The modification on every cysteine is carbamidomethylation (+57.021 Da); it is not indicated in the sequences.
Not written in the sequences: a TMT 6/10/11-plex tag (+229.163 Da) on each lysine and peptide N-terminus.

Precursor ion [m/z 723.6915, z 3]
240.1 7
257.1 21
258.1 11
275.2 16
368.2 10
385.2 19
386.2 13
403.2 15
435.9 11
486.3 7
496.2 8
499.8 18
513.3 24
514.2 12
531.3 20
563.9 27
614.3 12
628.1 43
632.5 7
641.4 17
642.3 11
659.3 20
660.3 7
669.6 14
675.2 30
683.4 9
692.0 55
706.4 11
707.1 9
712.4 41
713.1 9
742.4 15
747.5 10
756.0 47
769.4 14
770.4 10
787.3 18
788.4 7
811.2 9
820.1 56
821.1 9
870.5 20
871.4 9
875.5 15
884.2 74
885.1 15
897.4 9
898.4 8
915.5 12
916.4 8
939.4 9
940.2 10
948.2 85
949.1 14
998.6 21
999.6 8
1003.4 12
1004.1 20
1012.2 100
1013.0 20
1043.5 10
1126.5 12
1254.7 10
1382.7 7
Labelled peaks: y2-18 at 257.1; y2 at 275.2; y3-18 at 385.2; y3 at 403.2; b5(2+) at 435.9; b2 at 486.3; y4-18 at 513.3; y4 at 531.3; b7(2+) at 563.9; b3 at 614.3; b8(2+) at 628.1; y5-18 at 641.4; y5 at 659.3; y5 M+1 at 660.3; b9(2+) at 692.0; b4 at 742.4; b10(2+) at 756.0; y6-18 at 769.4; y6 at 787.3; y6 M+1 at 788.4; b11(2+) at 820.1; b5 at 870.5; b5 M+1 at 871.4; b12(2+) at 884.2; y7 at 915.5; y7 M+1 at 916.4; b13(2+) at 948.2; b6 at 998.6; b6 M+1 at 999.6; b14(2+) at 1012.2; y8 at 1043.5; b7 at 1126.5; b8 at 1254.7; b9 at 1382.7
Putative peptide: QQQQQQQQQQQQQQQ (99%)
Chemical formula: C83[13C]4H142N31[15N]O33
Error: +0.2 ppm
Bond coverage: 13 of 14
Neutral mass: 2168.053 Da
Residues the ladder does not order: Q1-Q2

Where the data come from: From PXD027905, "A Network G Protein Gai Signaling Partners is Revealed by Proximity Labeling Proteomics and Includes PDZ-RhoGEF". Taxonomy: Homo sapiens. Proteins were cut into peptides with trypsin. Peptides were fragmented with CID and the spectra were recorded on Orbitrap Fusion. Fragment masses are of low resolution, good to about 0.5 m/z.